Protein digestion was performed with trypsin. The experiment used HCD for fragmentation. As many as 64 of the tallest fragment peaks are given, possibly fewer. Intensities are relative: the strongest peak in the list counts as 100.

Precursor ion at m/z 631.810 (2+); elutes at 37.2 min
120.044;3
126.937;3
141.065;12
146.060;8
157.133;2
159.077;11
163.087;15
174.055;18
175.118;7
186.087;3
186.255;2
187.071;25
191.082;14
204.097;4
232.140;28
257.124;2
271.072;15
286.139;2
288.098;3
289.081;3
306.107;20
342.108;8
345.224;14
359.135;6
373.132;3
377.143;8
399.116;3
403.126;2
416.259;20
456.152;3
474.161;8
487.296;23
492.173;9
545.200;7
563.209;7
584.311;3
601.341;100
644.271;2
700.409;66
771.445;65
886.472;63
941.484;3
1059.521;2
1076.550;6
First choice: ADW[+3.9949]DAVNAAIGR, probability 45%; or ADW[+3.9949]DAVNAALGR, probability 45%
These differ only by I and L, which have the same mass.
Identified fragments (best match):
175.118 y(1)+
232.140 y(2)+
345.224 y(3)+
416.259 y(4)+
487.296 y(5)+
601.341 y(6)+
700.409 y(7)+
771.445 y(8)+
886.472 y(9)+
1076.550 y(10)+
187.071 b(2)+
377.143 b(3)+
492.173 b(4)+
563.209 b(5)+
584.311 y(6)-NH3+
1059.521 y(10)-NH3+
359.135 b(3)-H2O+
474.161 b(4)-H2O+
545.200 b(5)-H2O+
644.271 b(6)-H2O+
159.077 a(2)+
186.087 int NA
257.124 int NAA
286.139 int DAV
306.107 int DW[+3.9949]